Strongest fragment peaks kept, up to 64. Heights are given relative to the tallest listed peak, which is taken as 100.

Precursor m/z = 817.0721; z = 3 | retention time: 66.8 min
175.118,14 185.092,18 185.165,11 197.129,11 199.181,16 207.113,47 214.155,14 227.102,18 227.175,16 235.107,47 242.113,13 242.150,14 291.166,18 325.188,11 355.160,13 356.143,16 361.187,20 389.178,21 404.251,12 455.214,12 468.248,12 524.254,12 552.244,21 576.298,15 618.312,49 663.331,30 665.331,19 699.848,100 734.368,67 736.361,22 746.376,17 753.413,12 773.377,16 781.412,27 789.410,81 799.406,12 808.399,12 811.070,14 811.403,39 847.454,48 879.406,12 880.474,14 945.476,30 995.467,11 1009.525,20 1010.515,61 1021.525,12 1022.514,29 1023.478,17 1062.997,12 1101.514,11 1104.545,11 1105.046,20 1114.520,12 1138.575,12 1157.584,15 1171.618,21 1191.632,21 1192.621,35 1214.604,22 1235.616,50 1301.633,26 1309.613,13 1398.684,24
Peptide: unknown
Neutral mass: 2448.194 Da

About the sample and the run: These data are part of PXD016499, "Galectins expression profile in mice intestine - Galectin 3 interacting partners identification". Source organism: Mus musculus. Experimental condition: strain: C57BL/6; material: jejunum enterocytes. Proteins were cut into peptides with trypsin. These are HCD spectra.